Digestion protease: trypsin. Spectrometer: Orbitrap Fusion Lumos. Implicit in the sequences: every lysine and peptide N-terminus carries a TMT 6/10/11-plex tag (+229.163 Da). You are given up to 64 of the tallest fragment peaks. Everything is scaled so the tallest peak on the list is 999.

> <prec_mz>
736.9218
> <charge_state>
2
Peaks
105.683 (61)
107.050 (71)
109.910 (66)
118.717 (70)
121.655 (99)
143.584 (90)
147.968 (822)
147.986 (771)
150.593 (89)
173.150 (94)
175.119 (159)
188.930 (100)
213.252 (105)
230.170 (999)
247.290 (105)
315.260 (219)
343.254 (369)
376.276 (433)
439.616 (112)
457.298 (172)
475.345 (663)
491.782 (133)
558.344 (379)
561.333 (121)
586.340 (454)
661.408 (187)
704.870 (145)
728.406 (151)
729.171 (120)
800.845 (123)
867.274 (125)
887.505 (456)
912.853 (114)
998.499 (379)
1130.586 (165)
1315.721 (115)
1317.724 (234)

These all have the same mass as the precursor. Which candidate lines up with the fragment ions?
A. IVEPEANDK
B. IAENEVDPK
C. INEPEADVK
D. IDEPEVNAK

INEPEADVK (C).

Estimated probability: 99%
Matched peaks:
  376.276 y1+
  475.345 y2+
  661.408 y4+
  887.505 y6+
  1130.586 y8+
  343.254 b1+
  457.298 b2+
  586.340 b3+
  998.499 b7+
  315.260 a1+
  558.344 a3+
  728.406 precursor-NH3++
  230.170 cleaved tag